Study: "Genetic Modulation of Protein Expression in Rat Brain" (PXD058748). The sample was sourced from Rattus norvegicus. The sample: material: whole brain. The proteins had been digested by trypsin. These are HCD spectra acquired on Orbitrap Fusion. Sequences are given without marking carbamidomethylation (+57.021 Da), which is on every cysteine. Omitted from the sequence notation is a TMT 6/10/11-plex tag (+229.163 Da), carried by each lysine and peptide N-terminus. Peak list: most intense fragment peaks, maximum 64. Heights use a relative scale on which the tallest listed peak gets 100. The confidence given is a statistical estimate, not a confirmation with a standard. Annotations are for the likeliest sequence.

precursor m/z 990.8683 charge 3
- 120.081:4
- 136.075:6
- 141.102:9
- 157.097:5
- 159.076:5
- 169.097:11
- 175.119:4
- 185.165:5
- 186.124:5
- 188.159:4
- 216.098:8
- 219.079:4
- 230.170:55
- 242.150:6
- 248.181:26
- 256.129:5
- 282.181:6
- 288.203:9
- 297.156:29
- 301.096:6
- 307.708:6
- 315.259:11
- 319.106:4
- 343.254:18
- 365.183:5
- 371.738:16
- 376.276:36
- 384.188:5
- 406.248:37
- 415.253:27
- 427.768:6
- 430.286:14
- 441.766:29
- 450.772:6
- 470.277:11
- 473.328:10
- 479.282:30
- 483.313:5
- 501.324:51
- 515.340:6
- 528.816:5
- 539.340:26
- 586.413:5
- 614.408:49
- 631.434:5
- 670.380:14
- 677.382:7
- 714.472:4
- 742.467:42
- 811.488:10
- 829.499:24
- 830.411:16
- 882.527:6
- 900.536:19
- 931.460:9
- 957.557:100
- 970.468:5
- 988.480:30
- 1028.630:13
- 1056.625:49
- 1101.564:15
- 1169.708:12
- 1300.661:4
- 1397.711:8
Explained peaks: 376.276 y(1) +K; 539.340 y(2) +Y; 670.380 y(3) +M; 830.411 y(4) +C; 931.460 y(5) +T; 988.480 y(6) +G; 1101.564 y(7) +L; 1300.661 y(9) +AQ; 1397.711 y(10) +P; 343.254 b(1) +I; 430.286 b(2) +S; 501.324 b(3) +A; 614.408 b(4) +L; 742.467 b(5) +Q; 829.499 b(6) +S; 900.536 b(7) +A; 957.557 b(8) +G; 1056.625 b(9) +V; 1169.708 b(10) +I; 970.468 y(6)-H2O; 483.313 b(3)-H2O; 811.488 b(6)-H2O; 882.527 b(7)-H2O; 315.259 a(1); 473.328 a(3); 586.413 a(4); 714.472 a(5); 1028.630 a(9); 141.102 internal-PA-CO; 157.097 internal-GV; 159.076 internal-SA; 169.097 internal-PA; 216.098 internal-QS; 219.079 internal-SM; 242.150 internal-LQ; 256.129 internal-SPA; 297.156 internal-PAQ; 301.096 internal-GTC-H2O; 319.106 internal-GTC; 384.188 internal-SPAQ; 136.075 imm. Y; 230.170 cleaved tag
Top candidate: ISALQSAGVIVSMSPAQLGTCMYK (prob. 0.99)
Modifications: only the fixed ones; Theoretical neutral mass: 2969.5794 Da; Precursor error: +1.2 ppm; Explained intensity: 75%; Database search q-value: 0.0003; From protein: Succinate--CoA ligase [ADP/GDP-forming] subunit alpha, mitochondrial (Suclg1, P13086); Residues: 315-338; Organism: Rattus norvegicus; Residues whose order the peaks leave open: V11-S14, A16-Q17